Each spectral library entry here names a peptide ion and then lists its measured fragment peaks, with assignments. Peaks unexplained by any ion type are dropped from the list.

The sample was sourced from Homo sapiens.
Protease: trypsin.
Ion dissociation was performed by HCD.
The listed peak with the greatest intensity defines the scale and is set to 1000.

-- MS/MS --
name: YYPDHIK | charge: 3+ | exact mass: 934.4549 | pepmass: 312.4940
Mass       I          assignment
110.072    135        imm H
129.102    85         y1-H2O
130.086    74         y1-NH3
136.076    1000       imm Y
147.113    80         y1
223.155    33         internal HI-CO
251.150    37         internal HI
253.092    110        internal DH
260.197    22         y2
299.139    44         a2
305.172    37         y5^2
350.145    100        internal PDH
366.177    41         internal DHI
397.257    35         y3
463.228    26         internal PDHI
512.283    56         y4
609.333    25         y5
Chance of being right: 99%

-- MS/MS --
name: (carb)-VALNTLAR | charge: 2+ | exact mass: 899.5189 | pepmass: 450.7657
Mass       I          assignment
143.081    296        b1
158.092    99         y1-NH3
175.119    1000       y1
214.118    250        b2
246.156    63         y2
359.241    62         y3
442.277    71         y4-H2O
460.286    171        y4
556.319    147        y5-H2O
557.302    134        y5-NH3
574.329    512        y5
670.387    79         y6-NH3
687.413    378        y6
740.441    87         y7-H2O
758.450    507        y7
Chance of being right: 99%

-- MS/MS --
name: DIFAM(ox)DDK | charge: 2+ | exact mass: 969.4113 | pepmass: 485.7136
Mass       I          assignment
120.081    221        imm F
129.102    122        y1-H2O
130.086    58         y1-NH3
147.112    114        y1
201.123    1000       a2
229.117    131        b2
262.139    162        y2
371.655    41         y6^2
377.165    55         y3
460.205    48         y4-CH4SO
524.204    75         y4
531.241    70         y5-CH4SO
595.236    114        y5
678.306    281        y6-CH4SO
742.306    330        y6
Chance of being right: 98%

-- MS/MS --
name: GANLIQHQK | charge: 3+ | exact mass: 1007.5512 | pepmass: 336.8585
Mass       I          assignment
101.072    1000       a2
110.072    123        imm H
129.066    363        b2
129.103    38         y1-H2O
200.140    694        internal NL-CO
228.135    209        internal NL
243.109    37         b3
257.161    78         y2-H2O
258.145    97         y2-NH3
262.135    80         y4-NH3^2
266.125    105        internal QH
275.172    109        y2
327.191    128        y5^2
341.219    83         internal NLI
379.210    40         internal IQH
383.733    197        y6^2
394.184    45         internal QHQ
412.230    227        y3
432.241    332        y7-NH3^2
440.755    177        y7^2
507.268    46         internal IQHQ
522.280    147        y4-H2O
523.261    211        y4-NH3
540.290    335        y4
653.374    539        y5
Chance of being right: 99%